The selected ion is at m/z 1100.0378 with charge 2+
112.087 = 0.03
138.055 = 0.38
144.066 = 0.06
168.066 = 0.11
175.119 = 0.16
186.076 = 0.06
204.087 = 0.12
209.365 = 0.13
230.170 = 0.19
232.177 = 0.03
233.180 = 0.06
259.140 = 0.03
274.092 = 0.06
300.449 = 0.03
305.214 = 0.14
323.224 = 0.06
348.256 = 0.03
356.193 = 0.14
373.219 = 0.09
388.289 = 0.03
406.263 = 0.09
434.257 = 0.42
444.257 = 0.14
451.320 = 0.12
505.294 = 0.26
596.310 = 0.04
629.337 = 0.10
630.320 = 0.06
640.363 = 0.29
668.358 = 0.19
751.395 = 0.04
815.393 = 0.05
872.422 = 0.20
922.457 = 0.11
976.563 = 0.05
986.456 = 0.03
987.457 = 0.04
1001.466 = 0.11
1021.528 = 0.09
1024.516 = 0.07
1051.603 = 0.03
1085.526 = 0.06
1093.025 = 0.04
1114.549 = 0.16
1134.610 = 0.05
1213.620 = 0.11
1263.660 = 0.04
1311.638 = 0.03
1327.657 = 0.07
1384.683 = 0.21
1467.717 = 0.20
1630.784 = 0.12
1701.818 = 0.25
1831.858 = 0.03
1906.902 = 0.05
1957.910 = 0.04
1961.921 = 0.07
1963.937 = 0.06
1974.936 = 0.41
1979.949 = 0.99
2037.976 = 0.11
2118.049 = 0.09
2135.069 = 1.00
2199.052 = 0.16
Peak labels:
112.087 → imm. R-NH3
175.119 → y1
259.140 → y2-NH3
305.214 → cleaved tag
356.193 → y3-NH3
373.219 → y3
406.263 → a1
434.257 → b1
444.257 → y4
505.294 → b2
629.337 → y6
640.363 → a3
668.358 → b3
751.395 → b4-CH4SO
815.393 → b4
872.422 → b5
922.457 → b6-CH4SO
986.456 → b6
1001.466 → y10
1021.528 → b7-CH4SO
1085.526 → b7
1114.549 → y11
1134.610 → b8-CH4SO
1213.620 → y12
1263.660 → b9-CH4SO
1327.657 → b9
1384.683 → b10
1467.717 → y15-CH4SO
1630.784 → y16-CH4SO
1701.818 → y17-CH4SO
Candidate: [+304.2071]-EAYM[+15.9949]GNVLQ[+0.9840]GGEGQAPTR 0.75 or [+304.2071]-EAYM[+15.9949]GNVLQGGEGQ[+0.9840]APTR 0.20
Protein: Acetyl-CoA acetyltransferase, mitochondrial (ACAT1, P24752) | Location: 88-105 | Observed mass: 2198.061 Da

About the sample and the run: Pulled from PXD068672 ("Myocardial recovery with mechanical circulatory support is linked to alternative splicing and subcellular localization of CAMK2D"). The sample is from Homo sapiens. Sample details: material: left ventricular myocardium. Cleavage enzyme: trypsin. Run on Q Exactive HF-X. Note that fragments of known charge are reported as if singly charged.